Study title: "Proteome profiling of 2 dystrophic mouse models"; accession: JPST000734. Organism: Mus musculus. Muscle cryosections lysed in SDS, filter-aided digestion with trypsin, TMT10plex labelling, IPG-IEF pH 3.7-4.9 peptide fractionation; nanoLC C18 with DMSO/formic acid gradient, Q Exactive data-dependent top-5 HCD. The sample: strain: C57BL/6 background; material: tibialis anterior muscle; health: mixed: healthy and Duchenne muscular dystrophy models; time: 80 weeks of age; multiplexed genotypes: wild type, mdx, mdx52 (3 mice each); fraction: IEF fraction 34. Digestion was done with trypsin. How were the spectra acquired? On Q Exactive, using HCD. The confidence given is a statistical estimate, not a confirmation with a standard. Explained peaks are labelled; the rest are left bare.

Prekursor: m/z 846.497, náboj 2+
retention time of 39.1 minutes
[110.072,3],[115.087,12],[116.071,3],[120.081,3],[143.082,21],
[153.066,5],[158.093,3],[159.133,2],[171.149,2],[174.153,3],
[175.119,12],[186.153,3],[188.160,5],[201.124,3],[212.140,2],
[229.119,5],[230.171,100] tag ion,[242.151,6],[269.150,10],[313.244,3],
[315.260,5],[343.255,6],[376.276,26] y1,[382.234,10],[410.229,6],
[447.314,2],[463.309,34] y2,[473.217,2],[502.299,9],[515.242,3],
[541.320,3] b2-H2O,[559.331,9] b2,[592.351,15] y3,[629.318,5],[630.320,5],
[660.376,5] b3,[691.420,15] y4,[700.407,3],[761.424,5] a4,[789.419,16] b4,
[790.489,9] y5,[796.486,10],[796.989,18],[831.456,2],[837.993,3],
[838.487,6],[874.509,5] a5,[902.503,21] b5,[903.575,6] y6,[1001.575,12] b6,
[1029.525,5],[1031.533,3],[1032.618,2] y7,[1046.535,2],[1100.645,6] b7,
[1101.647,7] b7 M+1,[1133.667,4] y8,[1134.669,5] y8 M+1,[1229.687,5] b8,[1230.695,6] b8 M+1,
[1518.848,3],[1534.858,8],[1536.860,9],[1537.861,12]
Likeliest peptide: (tmt)-TK(succ)TEIVVESK(tmt), probable
Mods: a TMT 6/10/11-plex tag on the N-terminus, succinylation on K2 and a TMT 6/10/11-plex tag on K10; Elemental formula: C69[13C]8H132N14[15N]2O25; Explained intensity: 57%; Species: Mus musculus; Precursor neutral mass: 1690.979 Da